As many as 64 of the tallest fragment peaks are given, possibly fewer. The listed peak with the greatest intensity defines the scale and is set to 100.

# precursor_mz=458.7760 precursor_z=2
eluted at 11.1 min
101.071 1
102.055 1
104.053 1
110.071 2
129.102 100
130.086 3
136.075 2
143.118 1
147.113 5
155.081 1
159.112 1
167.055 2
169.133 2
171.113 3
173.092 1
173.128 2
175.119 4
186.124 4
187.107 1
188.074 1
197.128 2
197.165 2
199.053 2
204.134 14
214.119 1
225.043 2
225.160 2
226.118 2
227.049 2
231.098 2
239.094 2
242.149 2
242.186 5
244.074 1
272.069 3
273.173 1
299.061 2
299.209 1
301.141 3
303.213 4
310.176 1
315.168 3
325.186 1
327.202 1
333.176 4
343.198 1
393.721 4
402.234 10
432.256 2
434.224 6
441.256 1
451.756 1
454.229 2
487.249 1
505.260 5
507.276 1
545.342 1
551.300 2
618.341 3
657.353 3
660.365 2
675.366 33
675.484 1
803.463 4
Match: LKGLATEGK [very high]
Molecular formula: C40H73N11O13; Calculated monoisotopic mass: 915.5389 Da; From protein: Complement C4 (LOC106573398, A0ABM3EVL7); Species: Salmo salar
Peak annotations: E immonium at 102.055; y1-H2O at 129.102; y1-NH3 at 130.086; y1 at 147.113; y2-H2O at 186.124; y2-NH3 at 187.107; y2 at 204.134; b2-NH3 at 225.160; int GLA at 242.149; b2 at 242.186; b3 at 299.209; y3-H2O at 315.168; y3 at 333.176; int GLAT at 343.198; y8-NH3²⁺ at 393.721; y8²⁺ at 402.234; y4 at 434.224; y5-H2O at 487.249; y5 at 505.260; y6 at 618.341; y7-H2O at 657.353; y7 at 675.366; y8 at 803.463

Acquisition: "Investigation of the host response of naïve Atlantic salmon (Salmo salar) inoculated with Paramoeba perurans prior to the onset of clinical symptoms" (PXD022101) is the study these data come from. Species of origin: Salmo salar. Conditions of this sample: material: blood serum. Protease for the digest: trypsin. Peptides were fragmented with HCD and the spectra were recorded on Q Exactive.